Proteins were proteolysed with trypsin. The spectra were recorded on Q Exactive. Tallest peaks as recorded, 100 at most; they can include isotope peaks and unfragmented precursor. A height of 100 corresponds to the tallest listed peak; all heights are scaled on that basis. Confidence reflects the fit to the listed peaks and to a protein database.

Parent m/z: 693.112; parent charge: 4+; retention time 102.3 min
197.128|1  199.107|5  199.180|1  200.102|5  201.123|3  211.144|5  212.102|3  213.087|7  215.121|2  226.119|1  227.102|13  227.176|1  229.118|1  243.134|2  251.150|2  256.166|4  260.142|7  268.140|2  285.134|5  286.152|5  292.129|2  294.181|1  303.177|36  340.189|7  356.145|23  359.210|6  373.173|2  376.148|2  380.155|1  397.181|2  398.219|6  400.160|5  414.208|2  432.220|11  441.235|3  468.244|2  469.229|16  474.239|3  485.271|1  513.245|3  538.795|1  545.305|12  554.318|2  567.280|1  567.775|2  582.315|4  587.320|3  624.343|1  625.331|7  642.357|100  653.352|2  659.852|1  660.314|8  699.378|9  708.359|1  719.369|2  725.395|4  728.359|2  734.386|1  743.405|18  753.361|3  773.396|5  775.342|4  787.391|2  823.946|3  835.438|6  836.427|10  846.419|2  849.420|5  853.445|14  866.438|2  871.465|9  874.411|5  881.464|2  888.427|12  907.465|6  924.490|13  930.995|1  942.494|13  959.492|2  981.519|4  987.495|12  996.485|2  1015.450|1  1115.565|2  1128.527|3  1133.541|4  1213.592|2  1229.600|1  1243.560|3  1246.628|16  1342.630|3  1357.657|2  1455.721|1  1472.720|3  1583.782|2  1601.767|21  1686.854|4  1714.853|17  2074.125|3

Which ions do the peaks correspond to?
int. TP: 199.107
int. LI-CO: 199.180
int. AQ: 200.102
int. DL-CO: 201.123
int. LP: 211.144
int. PE: 227.102
int. LI: 227.176
int. DL: 229.118
int. EL: 243.134
int. HL: 251.150
b_2+: 260.142
int. FH: 285.134
y_2-NH3+: 286.152
y_2+: 303.177
int. LPE: 340.189
int. PEE: 356.145
b_3+: 359.210
int. FHL: 398.219
int. DFH: 400.160
y_3-H2O+: 414.208
y_3+: 432.220
int. TPLE: 441.235
int. PLEQ: 468.244
int. LPEE: 469.229
b_4+: 474.239
int. DFHL: 513.245
y_4+: 545.305
b_9++: 567.280
int. PEELI: 582.315
b_5+: 587.320
y_5-H2O+: 624.343
y_5-NH3+: 625.331
y_5+: 642.357
int. PEELIA: 653.352
y_6-H2O+: 725.395
b_12-NH3++: 728.359
b_6+: 734.386
y_6+: 743.405
b_7+: 849.420
y_7-H2O+: 853.445
y_7+: 871.465
y_8-H2O+: 924.490
y_8+: 942.494
b_8+: 996.485
b_9+: 1133.541
b_10-NH3+: 1229.600
b_10+: 1246.628
b_12+: 1472.720
b_13+: 1601.767
a_14+: 1686.854
b_14+: 1714.853

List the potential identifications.
1) MKVDLFDFHLPEELIAQTPLEQR, 0.99

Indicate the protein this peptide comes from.
S-adenosylmethionine:tRNA ribosyltransferase-isomerase (queA, A0A0B6AWG2), residues 1 to 23.

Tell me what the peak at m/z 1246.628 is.
It is b_10+ at m/z 1246.628: the first 10 residues (MKVDLFDFHL), charge 1+.